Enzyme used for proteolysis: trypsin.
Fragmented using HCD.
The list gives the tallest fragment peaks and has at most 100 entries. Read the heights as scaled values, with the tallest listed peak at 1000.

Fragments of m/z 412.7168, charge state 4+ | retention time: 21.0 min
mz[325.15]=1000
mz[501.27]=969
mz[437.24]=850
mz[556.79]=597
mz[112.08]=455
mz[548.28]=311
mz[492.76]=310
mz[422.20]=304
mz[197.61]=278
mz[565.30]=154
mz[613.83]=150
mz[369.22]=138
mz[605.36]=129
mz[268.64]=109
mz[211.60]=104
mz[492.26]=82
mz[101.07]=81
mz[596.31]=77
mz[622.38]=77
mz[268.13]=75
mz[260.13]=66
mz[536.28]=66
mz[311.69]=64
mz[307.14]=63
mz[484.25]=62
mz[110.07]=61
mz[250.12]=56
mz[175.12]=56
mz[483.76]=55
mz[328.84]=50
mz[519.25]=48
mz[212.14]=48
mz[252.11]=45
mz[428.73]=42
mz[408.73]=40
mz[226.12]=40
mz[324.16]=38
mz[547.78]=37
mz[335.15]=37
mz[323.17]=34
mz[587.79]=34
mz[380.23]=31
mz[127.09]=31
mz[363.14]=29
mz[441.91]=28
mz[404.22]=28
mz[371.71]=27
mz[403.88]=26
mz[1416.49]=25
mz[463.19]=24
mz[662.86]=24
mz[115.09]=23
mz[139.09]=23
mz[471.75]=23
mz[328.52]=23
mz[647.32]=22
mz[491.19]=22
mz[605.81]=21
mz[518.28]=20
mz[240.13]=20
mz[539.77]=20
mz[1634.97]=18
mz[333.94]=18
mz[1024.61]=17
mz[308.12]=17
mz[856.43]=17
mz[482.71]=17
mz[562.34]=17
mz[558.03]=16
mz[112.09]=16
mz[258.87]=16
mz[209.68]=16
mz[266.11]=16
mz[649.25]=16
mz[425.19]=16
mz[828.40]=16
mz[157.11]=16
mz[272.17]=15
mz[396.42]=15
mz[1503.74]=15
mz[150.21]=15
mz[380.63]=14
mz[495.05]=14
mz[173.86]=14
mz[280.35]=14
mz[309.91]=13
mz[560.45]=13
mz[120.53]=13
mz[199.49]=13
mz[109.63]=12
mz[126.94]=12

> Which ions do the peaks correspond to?
101.07	immonium Q
110.07	immonium H
112.08	a1
112.09	immonium R-NH3
157.11	y1-H2O
175.12	y1
226.12	PQ internal
240.13	a2
250.12	b2-H2O
252.11	GGH internal
268.13	b2
272.17	y2
307.14	b3-H2O
308.12	b3-NH3
311.69	y5^2
323.17	PPQ internal
325.15	b3
369.22	y3
371.71	y6-NH3^2
380.23	y6^2
408.73	y7^2
422.20	b4
428.73	y8-NH3^2
437.24	y8^2
441.91	y12^3
492.76	y9-NH3^2
501.27	y9^2
519.25	b5
556.79	y10-NH3^2
565.30	y10^2
605.36	y5-NH3
613.83	y11^2
622.38	y5
647.32	b6

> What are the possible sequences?
[Acetyl]-PQGPPQQGGHPRPPR
Confidence: high, 99%

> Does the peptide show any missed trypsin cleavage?
There are none.

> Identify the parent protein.
Salivary acidic proline-rich phosphoprotein 1/2 (PRH1, P02810), residues 108 to 122.

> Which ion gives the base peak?
Ion: b3. m/z: 325.15. Corresponds to the first 3 residues (PQG), charge 1+.

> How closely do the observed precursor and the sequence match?
Computed m/z 412.7170, giving -0.5 ppm error.